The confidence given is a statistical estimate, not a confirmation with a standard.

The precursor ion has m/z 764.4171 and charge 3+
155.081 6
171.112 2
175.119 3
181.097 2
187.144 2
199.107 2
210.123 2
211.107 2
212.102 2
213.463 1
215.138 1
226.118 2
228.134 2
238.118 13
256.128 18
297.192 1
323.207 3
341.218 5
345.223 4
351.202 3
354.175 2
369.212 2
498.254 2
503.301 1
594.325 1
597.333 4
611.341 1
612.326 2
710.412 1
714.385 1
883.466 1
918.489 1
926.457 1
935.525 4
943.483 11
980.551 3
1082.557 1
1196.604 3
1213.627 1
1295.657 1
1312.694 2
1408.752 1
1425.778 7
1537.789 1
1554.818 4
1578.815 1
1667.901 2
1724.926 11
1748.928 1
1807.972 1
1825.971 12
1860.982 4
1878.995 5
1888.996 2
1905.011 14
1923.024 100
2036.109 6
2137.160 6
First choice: GPTLPTGLELVNRPPSSTELGR, very strong, 99%
PTMs: none; Elemental formula: C99H167N29O33; Precursor mass error: +0.6 ppm; Explained intensity: 84%; From protein: Histone-lysine N-methyltransferase 2D (KMT2D, O14686); Taxon: Homo sapiens; Order not shown by the fragments: G1-P2, N12-R13, P14-E19, L20-G21
Peak labels:
155.081 6 b2
171.112 2 internal GL
175.119 3 y1
181.097 2 internal PT-H2O
187.144 2 internal TL-CO
199.107 2 internal PT
210.123 2 unassigned
211.107 2 unassigned
212.102 2 unassigned
213.463 1 unassigned
215.138 1 internal TL
226.118 2 unassigned
228.134 2 a3
238.118 13 b3-H2O
256.128 18 b3
297.192 1 unassigned
323.207 3 unassigned
341.218 5 a4
345.223 4 y3
351.202 3 b4-H2O
354.175 2 unassigned
369.212 2 b4
498.254 2 internal PTGLE
503.301 1 unassigned
594.325 1 unassigned
597.333 4 unassigned
611.341 1 internal PTGLEL
612.326 2 unassigned
710.412 1 unassigned
714.385 1 unassigned
883.466 1 unassigned
918.489 1 unassigned
926.457 1 y9-NH3
935.525 4 unassigned
943.483 11 y9
980.551 3 unassigned
1082.557 1 y10-NH3
1196.604 3 y11-NH3
1213.627 1 y11
1295.657 1 y12-NH3
1312.694 2 y12
1408.752 1 y13-NH3
1425.778 7 y13
1537.789 1 y14-NH3
1554.818 4 y14
1578.815 1 unassigned
1667.901 2 y15
1724.926 11 y16
1748.928 1 unassigned
1807.972 1 y17-H2O
1825.971 12 y17
1860.982 4 unassigned
1878.995 5 unassigned
1888.996 2 unassigned
1905.011 14 y18-H2O
1923.024 100 y18
2036.109 6 y19
2137.160 6 y20

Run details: Material from Homo sapiens was analysed. Experimental condition: material: cells; extract: streptavidin pull-down of biotinylated proteins. Enzyme used for proteolysis: trypsin. Measured on Q Exactive HF. The software merged each recognised isotope cluster into one peak at charge 1.